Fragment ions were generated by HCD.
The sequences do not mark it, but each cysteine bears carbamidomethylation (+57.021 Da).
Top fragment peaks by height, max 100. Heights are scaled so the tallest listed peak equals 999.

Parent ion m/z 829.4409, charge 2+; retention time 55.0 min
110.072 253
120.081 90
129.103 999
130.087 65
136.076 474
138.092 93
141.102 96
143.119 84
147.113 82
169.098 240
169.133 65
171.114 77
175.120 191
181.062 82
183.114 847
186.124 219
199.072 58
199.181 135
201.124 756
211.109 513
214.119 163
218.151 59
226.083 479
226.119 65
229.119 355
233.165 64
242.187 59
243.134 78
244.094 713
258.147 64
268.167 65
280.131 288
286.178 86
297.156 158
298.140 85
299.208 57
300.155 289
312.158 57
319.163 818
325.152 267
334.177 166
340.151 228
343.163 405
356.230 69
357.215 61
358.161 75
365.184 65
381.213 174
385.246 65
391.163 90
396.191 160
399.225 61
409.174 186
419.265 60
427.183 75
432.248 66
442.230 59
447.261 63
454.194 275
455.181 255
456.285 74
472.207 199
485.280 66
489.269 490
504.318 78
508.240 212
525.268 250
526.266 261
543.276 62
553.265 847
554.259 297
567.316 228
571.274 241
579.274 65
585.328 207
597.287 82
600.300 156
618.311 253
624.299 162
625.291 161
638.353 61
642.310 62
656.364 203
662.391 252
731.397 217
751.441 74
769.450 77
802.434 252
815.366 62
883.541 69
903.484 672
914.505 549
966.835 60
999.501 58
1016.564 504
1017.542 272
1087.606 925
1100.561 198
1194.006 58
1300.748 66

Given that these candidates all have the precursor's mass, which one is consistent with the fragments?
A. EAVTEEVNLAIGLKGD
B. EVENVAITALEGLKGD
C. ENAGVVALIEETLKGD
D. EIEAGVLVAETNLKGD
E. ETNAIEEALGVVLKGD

B, peptide EVENVAITALEGLKGD. Count the b and y ions that match: 4 for A, 14 for B, 4 for C, 3 for D and 2 for E.

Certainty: 99%
Peak assignments: 143.119 internal VA-28, 171.114 internal VA, 186.124 internal KG, 201.124 a2, 211.109 b2-18, 214.119 internal NV, 226.083 internal EN-18, 229.119 b2, 242.187 internal LK, 243.134 internal LE, 244.094 internal EN, 268.167 internal AIT-18, 286.178 internal AIT, 299.208 internal GLK, 300.155 internal LEG, 319.163 y3, 325.152 internal VEN-18, 340.151 b3-18, 343.163 internal VEN, 356.230 internal GLKG, 357.215 internal AITA, 358.161 b3, 385.246 internal VAIT, 432.248 y4, 442.230 internal VENV, 454.194 b4-18, 455.181 b4-17, 472.207 b4, 489.269 y5, 543.276 a5, 553.265 b5-18, 571.274 b5, 585.328 y12-17(2+), 600.300 y6-18, 618.311 y6, 624.299 b6-18, 625.291 b6-17, 642.310 b6, 731.397 y7, 802.434 y8, 903.484 y9, 1016.564 y10, 1087.606 y11